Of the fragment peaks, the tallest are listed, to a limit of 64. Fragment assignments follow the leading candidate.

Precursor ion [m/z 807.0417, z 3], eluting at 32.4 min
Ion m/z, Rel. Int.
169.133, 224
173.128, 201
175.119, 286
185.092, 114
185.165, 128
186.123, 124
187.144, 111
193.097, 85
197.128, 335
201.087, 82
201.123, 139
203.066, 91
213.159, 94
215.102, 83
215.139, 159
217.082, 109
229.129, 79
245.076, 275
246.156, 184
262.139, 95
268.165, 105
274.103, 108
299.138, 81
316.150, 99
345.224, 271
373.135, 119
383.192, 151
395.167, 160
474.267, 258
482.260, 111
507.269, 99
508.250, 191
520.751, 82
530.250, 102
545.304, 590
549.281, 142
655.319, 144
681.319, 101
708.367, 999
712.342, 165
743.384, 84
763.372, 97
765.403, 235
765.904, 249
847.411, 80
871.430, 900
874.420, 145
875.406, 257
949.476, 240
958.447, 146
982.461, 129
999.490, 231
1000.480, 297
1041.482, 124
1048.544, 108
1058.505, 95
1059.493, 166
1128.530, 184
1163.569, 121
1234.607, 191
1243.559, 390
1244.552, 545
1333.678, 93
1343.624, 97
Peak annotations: 708.367 = y6, 871.430 = y7, 545.304 = y5, 1244.552 = y10 iso1, 1243.559 = y10, 175.119 = y1, 245.076 = int(DE), 345.224 = y3, 474.267 = y4, 875.406 = b8, 999.490 = y8, 173.128 = int(TV-CO), 508.250 = b5, 1128.530 = y9, 246.156 = y2, 1059.493 = b10-H2O, 712.342 = b7, 395.167 = b4, 958.447 = b9-H2O, 655.319 = b6, 201.123 = int(TV), 982.461 = y8-NH3, 373.135 = int(DEQ), 217.082 = int(DE-CO), 530.250 = b10-H2O 2+, 316.150 = int(TVD), 215.102 = int(VD), 201.087 = b2, 847.411 = a8, 229.129 = y2-NH3
Peptide candidates:
1) AQ[+0.9840]HGIFGYTTVDEQYYAEVAR (confidence 95%)
PTMs: deamidation on Q2
Error: -3.9 ppm
Matched intensity: 62%
Bonds covered: 16 of 20
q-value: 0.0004
Protein: cysteine-S-conjugate beta-lyase (COPRO5265_1490, B5Y668)
Location: 56-76

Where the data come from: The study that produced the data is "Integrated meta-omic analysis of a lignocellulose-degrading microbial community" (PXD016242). Experimental condition: organism: SEM1b microbial consortium (Ruminiclostridium thermocellum, Coprothermobacter proteolyticus, Methanothermobacter thermautotrophicus and others); material: cells from culture; medium: spruce cellulose medium; time: 13 h. Peptides were produced with trypsin as the protease. Measured on Q Exactive (HCD).